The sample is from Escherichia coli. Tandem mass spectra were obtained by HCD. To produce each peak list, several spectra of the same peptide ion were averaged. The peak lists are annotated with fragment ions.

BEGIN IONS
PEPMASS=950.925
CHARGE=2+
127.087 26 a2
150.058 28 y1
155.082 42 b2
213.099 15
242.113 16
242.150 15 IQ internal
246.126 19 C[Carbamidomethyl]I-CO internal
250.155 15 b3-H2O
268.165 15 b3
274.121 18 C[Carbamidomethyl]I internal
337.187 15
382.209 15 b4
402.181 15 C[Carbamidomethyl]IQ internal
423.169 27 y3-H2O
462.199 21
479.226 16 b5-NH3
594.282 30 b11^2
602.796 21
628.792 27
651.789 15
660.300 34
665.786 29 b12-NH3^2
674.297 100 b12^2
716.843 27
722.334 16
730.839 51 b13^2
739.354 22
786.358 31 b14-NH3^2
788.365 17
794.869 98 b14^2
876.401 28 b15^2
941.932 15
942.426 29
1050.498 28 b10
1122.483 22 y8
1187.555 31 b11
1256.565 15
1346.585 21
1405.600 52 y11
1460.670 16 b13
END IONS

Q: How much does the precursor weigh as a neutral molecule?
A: 1899.835 Da, from (m/z − 1.00728) × 2.

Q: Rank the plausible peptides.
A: GPLNNPADRDHC[Carbamidomethyl]IQYM
Posterior probability: 99%

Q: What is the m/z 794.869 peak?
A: Assignment for m/z 794.869: b14^2, i.e. the first 14 residues (GPLNNPADRDHCIQ), charge 2+.